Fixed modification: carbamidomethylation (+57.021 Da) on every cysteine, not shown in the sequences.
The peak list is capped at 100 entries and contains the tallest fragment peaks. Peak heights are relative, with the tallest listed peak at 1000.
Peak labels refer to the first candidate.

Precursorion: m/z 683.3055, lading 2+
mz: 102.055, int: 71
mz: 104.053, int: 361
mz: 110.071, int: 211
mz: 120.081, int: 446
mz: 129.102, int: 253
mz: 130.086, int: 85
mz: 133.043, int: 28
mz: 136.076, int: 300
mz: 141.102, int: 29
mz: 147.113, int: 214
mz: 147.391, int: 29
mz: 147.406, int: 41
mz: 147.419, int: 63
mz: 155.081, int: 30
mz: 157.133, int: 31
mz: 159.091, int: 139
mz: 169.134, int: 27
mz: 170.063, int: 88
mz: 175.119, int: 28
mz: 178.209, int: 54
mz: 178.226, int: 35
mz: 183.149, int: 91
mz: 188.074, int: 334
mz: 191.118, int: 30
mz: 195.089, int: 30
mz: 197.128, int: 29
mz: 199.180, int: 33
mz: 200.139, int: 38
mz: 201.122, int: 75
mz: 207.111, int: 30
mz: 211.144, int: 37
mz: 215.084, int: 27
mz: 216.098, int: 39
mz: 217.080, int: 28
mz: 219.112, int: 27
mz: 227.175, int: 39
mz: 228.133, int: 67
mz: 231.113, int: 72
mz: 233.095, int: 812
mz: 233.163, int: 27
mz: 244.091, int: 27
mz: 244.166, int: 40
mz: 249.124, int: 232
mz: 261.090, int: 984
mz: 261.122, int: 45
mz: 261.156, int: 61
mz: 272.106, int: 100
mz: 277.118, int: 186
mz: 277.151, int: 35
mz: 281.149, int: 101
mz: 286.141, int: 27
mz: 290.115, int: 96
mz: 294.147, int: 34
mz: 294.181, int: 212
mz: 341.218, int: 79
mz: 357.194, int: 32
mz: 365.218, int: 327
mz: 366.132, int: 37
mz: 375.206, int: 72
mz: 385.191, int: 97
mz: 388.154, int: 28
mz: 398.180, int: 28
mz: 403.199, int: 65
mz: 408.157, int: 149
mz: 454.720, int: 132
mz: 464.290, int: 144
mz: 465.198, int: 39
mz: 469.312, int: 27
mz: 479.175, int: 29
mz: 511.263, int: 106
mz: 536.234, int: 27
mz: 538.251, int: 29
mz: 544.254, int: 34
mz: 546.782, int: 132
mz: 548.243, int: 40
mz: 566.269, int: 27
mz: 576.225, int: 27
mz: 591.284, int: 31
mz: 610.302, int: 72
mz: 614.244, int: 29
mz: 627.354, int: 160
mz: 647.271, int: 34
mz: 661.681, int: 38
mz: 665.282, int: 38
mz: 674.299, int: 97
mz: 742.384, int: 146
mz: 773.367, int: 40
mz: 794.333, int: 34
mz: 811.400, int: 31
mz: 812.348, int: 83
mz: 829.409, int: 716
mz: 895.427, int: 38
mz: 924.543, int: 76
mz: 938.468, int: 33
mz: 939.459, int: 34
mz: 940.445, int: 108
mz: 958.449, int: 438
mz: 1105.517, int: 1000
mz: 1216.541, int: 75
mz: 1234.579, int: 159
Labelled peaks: 147.113 = y1 +K, 294.181 = y2 +F, 365.218 = y3 +A, 464.290 = y4 +V, 627.354 = y5 +Y, 742.384 = y6 +D, 829.409 = y7 +S, 958.449 = y8 +E, 1105.517 = y9 +F, 1234.579 = y10 +E, 261.090 = b2 +ME, 408.157 = b3 +F, 129.102 = y1-18, 130.086 = y1-17, 277.151 = y2-17, 811.400 = y7-18, 940.445 = y8-18, 544.254 = y9-18^2, 1216.541 = y10-18, 233.095 = a2, 674.299 = precursor-18^2, 191.118 = AF-28 internal, 217.080 = ES internal, 219.112 = AF internal, 249.124 = EF-28 internal, 277.118 = EF internal, 366.132 = SDY internal, 465.198 = SDYV internal, 479.175 = FESD internal, 102.055 = immonium E, 104.053 = immonium M, 120.081 = immonium F, 136.076 = immonium Y
Possible peptides:
#1 MEFESDYVAFK | high, 99%
Chemical formula: C63H88N12O20S
Calculated monoisotopic mass: 1364.5959 Da
Error: +0.4 ppm
Bonds covered: 10 of 10
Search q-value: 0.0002
Neutral mass: 1364.596 Da

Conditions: Recorded for this sample: run type: standard; material: synthetic tryptic peptide pool. The mass spectrometer used was Orbitrap Fusion ETD, with HCD as the fragmentation method. The sample consists of synthetic peptides.